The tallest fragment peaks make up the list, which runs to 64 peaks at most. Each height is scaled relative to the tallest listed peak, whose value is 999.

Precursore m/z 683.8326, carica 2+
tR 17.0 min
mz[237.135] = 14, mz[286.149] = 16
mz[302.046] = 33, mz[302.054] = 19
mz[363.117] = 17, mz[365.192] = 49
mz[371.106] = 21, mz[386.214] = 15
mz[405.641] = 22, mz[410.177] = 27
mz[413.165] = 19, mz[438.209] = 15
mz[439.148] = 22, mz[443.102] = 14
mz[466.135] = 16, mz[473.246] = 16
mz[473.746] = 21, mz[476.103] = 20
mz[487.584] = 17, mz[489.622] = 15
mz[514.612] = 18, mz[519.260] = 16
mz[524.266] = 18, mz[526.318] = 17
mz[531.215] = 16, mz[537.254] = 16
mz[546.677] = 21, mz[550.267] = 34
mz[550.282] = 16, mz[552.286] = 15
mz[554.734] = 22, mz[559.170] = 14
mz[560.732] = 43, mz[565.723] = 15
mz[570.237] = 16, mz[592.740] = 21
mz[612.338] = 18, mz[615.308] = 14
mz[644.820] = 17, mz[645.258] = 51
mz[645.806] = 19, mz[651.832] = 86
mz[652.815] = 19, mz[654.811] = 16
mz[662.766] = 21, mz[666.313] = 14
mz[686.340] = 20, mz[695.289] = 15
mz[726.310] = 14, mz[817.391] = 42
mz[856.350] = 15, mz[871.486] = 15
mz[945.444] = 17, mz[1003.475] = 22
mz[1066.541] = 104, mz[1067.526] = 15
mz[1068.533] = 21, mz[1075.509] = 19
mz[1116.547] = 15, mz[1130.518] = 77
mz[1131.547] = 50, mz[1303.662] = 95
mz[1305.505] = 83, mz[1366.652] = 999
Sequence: HVGAGGAPSPM[Oxidation]VDR, very likely
Modifications: oxidation on M11 | Calculated mass: 1365.6459 Da | Intensity explained: 51% | Backbone bonds with an ion: 6 of 13 | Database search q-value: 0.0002 | Source protein: Pectin lyase-related protein (CCNA_03521, A0A0H3CDA9) | Location: 69-82 | Observed mass: 1365.651 Da
Assignments: b2 237.135, b4 365.192, y11^2+ 537.254, b7 550.267, y13^2+ 615.308, parent-CH4SO^2+ 651.832, y7 817.391, y9 945.444, y12 1130.518, parent 1366.652

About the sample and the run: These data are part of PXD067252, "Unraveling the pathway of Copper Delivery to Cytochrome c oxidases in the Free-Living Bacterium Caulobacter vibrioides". The sample was prepared from Caulobacter vibrioides NA1000. Recorded for this sample: strain: NA1000; material: whole cells. Digestion: trypsin. Instrument used: timsTOF Pro.